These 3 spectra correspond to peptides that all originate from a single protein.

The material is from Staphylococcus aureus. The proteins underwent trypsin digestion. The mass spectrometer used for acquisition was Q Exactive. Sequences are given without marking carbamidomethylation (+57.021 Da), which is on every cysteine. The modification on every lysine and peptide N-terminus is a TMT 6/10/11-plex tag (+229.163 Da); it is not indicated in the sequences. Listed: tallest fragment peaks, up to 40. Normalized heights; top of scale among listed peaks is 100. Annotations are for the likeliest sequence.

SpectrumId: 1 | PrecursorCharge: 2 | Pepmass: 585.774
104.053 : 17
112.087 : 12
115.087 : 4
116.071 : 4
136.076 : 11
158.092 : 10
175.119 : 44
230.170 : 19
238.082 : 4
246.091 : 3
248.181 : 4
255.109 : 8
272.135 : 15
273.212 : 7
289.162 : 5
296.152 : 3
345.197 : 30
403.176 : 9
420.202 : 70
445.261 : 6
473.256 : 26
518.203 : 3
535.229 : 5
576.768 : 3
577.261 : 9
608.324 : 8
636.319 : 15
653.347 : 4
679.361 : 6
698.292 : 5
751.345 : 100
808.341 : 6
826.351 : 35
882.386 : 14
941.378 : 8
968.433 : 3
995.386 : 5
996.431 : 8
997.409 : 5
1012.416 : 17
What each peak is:
751.345 b4
420.202 y3
175.119 y1
826.351 y6
345.197 b1
473.256 b2
230.170 whole tag
104.053 imm. M
636.319 b3
272.135 y2-NH3
882.386 b5
112.087 imm. R-NH3
136.076 imm. Y
158.092 y1-NH3
403.176 y3-NH3
577.261 parent-NH3^2+
608.324 a3
996.431 b6
445.261 a2
808.341 y6-H2O
535.229 y4
698.292 y5
289.162 y2
518.203 y4-NH3
246.091 MN internal
968.433 a6
576.768 parent-H2O^2+
Peptide: DQYDMNR
P(correct): 0.99

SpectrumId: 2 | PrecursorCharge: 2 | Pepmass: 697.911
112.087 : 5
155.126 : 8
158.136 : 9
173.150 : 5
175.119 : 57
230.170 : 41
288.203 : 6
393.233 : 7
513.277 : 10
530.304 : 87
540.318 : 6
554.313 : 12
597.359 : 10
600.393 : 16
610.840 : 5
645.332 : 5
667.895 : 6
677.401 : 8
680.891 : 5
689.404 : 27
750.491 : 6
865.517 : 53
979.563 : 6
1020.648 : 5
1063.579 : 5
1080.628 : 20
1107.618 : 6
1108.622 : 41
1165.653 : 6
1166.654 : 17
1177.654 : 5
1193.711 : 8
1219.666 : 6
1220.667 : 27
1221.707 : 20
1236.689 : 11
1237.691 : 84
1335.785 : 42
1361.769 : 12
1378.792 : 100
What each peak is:
530.304 y4
175.119 y1
865.517 b3
230.170 whole tag
689.404 parent-NH3^2+
554.313 b5^2+
513.277 y4-NH3
393.233 b1
979.563 b4
288.203 y2
750.491 b2
1107.618 b5
645.332 y5
112.087 imm. R-NH3
Peptide: YKDNQLR
P(correct): 0.99

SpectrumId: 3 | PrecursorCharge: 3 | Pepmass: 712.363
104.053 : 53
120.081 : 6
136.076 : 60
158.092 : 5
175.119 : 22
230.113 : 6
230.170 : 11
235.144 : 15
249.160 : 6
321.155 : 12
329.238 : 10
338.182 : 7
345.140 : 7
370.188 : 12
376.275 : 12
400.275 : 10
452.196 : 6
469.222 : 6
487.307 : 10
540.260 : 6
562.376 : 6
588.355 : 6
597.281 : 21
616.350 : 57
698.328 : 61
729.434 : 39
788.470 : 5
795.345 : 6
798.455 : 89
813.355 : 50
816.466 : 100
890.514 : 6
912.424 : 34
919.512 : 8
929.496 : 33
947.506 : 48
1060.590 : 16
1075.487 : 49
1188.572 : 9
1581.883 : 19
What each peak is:
816.466 b6
798.455 b6-H2O
698.328 y6
136.076 imm. Y
616.350 b4
104.053 imm. M
813.355 y7
1075.487 y9
947.506 b7
729.434 b5
912.424 y8
929.496 b7-H2O
175.119 y1
597.281 y5
1060.590 b8
321.155 y2-NH3
230.170 whole tag
487.307 b3
329.238 b1
400.275 b2
1188.572 y10
919.512 a7
345.140 DTGA internal
338.182 y2
540.260 y4
588.355 a4
469.222 y3
230.113 TGA internal
452.196 y3-NH3
795.345 y7-H2O
158.092 y1-NH3
788.470 a6
Peptide: VASELSMIYVDTGAMYR
P(correct): 0.99

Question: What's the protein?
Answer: Cytidylate kinase (cmk, P63805).

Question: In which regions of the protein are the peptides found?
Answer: VASELSMIYVDTGAMYR (23-39), YKDNQLR (154-160), DQYDMNR (177-183).

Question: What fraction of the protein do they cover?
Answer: They cover 31 of 219 residues (14%).